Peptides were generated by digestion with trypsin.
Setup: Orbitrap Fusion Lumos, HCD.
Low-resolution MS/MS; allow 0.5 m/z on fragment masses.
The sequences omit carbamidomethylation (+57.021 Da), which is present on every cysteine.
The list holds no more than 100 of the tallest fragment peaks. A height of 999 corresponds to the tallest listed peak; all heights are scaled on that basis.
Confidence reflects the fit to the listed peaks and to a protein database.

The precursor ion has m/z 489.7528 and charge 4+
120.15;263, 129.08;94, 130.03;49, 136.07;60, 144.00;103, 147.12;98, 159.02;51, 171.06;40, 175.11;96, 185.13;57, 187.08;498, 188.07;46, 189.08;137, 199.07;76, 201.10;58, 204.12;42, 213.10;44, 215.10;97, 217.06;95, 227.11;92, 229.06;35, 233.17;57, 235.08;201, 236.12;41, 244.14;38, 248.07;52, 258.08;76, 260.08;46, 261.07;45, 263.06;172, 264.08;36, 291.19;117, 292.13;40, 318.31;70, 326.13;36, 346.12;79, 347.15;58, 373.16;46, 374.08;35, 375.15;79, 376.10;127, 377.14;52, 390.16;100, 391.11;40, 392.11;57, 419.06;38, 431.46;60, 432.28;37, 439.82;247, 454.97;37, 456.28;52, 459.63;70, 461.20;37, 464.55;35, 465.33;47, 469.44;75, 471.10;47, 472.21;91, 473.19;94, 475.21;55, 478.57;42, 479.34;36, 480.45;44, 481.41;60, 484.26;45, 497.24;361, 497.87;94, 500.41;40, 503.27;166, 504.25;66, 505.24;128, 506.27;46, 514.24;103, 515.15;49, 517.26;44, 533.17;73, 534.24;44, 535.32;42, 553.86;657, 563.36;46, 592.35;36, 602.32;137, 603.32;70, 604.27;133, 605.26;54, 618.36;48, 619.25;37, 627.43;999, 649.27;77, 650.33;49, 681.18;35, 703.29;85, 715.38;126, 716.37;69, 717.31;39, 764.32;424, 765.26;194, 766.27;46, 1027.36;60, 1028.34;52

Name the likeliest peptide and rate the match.
* EKDHIADFAPEVAWVTK (prob. 99%)

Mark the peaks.
147.12	y1+ +K
248.07	y2+ +T
604.27	y5+ +AWV
258.08	b2+ +EK
373.16	b3+ +D
187.08	b3++
1027.36	b9+
514.24	b9++
627.43	b11++ +PE
129.08	y1-H2O+
505.24	b9-H2O++
553.86	b10-H2O++
703.29	y6+ or b13-H2O++
120.15	Imm-F
159.02	Imm-W